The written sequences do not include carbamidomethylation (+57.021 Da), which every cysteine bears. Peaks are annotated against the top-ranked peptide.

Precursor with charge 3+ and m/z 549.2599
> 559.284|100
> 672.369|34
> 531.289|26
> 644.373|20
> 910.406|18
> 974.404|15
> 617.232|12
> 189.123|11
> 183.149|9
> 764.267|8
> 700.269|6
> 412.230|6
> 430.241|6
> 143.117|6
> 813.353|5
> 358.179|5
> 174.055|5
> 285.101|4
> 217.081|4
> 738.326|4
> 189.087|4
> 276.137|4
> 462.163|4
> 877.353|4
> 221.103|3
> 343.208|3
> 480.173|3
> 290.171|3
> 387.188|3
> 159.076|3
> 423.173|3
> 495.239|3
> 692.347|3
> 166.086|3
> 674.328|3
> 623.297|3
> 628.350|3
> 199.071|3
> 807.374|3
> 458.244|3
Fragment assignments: y_3 = 480.17; y_4 = 617.23; y_5 = 764.27; y_6 = 877.35; y_7 = 974.40; b_3 = 343.21; b_4 = 430.24; b_5 = 559.28; b_6 = 672.37; y_3-H2O = 462.16; y_5-CH4SO = 700.27; y_6-CH4SO = 813.35; y_7-CH4SO = 910.41; b_4-H2O = 412.23; a_5 = 531.29; a_6 = 644.37; internal SE-CO = 189.09; internal SE-H2O = 199.07; internal SE = 217.08; internal M[Oxidation]H = 285.10; internal PIM[Oxidation] = 358.18; internal PIM[Oxidation]H = 495.24; internal PIM[Oxidation]HQ = 623.30; internal PIM[Oxidation]HQD = 738.33
What it could be:
  RSVSELPIM[Oxidation]HQDW[Dioxidation], high, 85%
Formula: C70H108N20O24S
Theoretical neutral mass: 1644.7566 Da
Explained intensity: 81%
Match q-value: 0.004
Order not shown by the fragments: R1-V3, Q11-W13

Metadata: The sample is from Caenorhabditis elegans. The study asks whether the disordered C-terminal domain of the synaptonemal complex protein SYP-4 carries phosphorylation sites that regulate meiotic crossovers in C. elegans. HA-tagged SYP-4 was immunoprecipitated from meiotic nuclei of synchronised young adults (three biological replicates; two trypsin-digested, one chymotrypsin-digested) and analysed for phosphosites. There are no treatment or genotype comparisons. The sample: strain: syp-4::ha(ie29); gfp::cosa-1(meIs8); genotype: HA-tagged SYP-4, GFP-tagged COSA-1; material: meiotic nuclei from germline; time: young adult (48 hours after L1); medium: peptone-enriched nematode growth medium with E. coli OP50; treatment: bait: anti-HA antibody (SYP-4::HA); extract: anti-HA immunoprecipitation, in-gel digestion. Peptides were produced with chymotrypsin as the protease.